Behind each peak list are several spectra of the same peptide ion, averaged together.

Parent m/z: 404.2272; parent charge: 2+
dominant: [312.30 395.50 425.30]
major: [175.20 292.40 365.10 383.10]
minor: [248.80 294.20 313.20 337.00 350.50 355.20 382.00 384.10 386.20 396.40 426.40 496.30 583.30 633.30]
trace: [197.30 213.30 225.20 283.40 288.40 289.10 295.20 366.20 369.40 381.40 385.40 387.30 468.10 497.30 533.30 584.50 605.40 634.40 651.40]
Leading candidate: Q[Gln->pyro-Glu]LSALHR
Probability: 98%
Chemical formula: C35H58N12O10 | Monoisotopic mass: 806.4399 Da | Bonds covered: 3 of 6 | Organism: Rattus norvegicus | Order not fixed by the main ion series: Q1-L2, S3-A4, L5-H6
Interpreted peaks:
175.20,y1+ +R
425.30,y3+ +LH
583.30,y5+ +SA
292.40,y5++
225.20,b2+ +Q[Gln->pyro-Glu]L
383.10,b4+ +SA
633.30,b6+ +LH
365.10,b4-H2O+
605.40,a6+
294.20,b3-H2O+ or y2-H2O+
312.30,y2+ or b3+
496.30,y4+ or b5+
395.50,p-H2O++
384.10,b4+ isotope
426.40,y3+ isotope
634.40,b6+ isotope

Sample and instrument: The biological source of the sample is Rattus norvegicus. Fragmentation was carried out by CID. MS2 resolution: low (0.5 m/z tolerance).